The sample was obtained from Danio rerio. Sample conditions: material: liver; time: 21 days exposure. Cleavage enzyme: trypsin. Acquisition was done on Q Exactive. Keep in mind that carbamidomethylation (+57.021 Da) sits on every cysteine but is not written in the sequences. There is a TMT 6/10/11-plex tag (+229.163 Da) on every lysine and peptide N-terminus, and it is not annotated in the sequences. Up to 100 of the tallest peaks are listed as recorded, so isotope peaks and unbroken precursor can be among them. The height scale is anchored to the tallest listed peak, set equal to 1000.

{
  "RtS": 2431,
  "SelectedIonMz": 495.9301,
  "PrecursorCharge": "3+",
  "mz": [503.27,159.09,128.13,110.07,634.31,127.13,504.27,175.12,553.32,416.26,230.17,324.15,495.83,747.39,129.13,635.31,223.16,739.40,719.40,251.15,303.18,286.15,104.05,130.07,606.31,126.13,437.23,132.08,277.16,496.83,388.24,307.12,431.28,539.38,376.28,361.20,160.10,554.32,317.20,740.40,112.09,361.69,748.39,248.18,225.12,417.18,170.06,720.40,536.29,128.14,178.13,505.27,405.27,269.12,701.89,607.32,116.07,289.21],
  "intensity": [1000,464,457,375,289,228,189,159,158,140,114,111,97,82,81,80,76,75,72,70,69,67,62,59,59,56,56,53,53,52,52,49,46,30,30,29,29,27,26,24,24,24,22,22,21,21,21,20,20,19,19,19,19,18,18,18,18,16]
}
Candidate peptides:
#1 SADMLWHIQR: almost certain
Molecular formula: C63[13C]4H105N18[15N]O17S; Precursor mass error: -5.1 ppm; Matched intensity: 89%; Bonds covered: 9 of 9; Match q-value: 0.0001; Protein: L-lactate dehydrogenase B-B chain (ldhbb, Q6DGK2); Position in protein: 320-329; Organism: Danio rerio; Measured neutral mass: 1484.768 Da
Peak annotations:
ion	m/z
Imm-M	104.05
Imm-H	110.07
Imm-R-NH3	112.09
reporter	126.13
reporter	127.13
reporter	128.13
reporter	128.14
reporter	129.13
Imm-W	159.09
Imm-W isotope	160.10
y1	175.12
internal HI-CO	223.16
cleaved tag	230.17
internal HI	251.15
y4 2+	277.16
y2-NH3	286.15
a1	289.21
y2	303.18
b1	317.20
internal WH	324.15
y5-NH3 2+	361.69
b2	388.24
y3	416.26
internal LWH	437.23
b3	503.27
b3 isotope	504.27
b3 2nd isotope	505.27
y4-NH3	536.29
y4	553.32
y4 isotope	554.32
a4	606.31
a4 isotope	607.32
b4	634.31
b4 isotope	635.31
a5	719.40
a5 isotope	720.40
y5	739.40
y5 isotope	740.40
b5	747.39
b5 isotope	748.39